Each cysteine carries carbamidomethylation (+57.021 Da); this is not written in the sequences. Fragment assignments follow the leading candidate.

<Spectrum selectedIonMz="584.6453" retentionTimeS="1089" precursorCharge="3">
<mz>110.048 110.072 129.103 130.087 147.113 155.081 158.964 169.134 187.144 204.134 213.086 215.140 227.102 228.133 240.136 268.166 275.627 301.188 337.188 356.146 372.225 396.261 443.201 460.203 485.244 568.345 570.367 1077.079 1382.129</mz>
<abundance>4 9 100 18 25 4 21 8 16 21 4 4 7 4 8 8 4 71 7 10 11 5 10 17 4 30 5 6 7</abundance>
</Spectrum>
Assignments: 129.103 = y1-H2O, 301.188 = y3, 568.345 = y6, 147.113 = y1, 204.134 = y2, 130.087 = y1-NH3, 372.225 = y4, 356.146 = internal-PEE, 268.166 = internal-PVA, 227.102 = internal-PE, 337.188 = b3-H2O, 396.261 = internal-KPVA, 155.081 = internal-PG
Peptide call: KPEETSPGTEKPVAPGK
Probability: 90%
Elemental formula: C76H126N20O27
Precursor error: +2.2 ppm
Matched intensity: 71%
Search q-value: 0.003
Neutral mass: 1750.914 Da

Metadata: Conditions of this sample: material: cell pellet. Protease for the digest: trypsin. Data acquired on Q Exactive.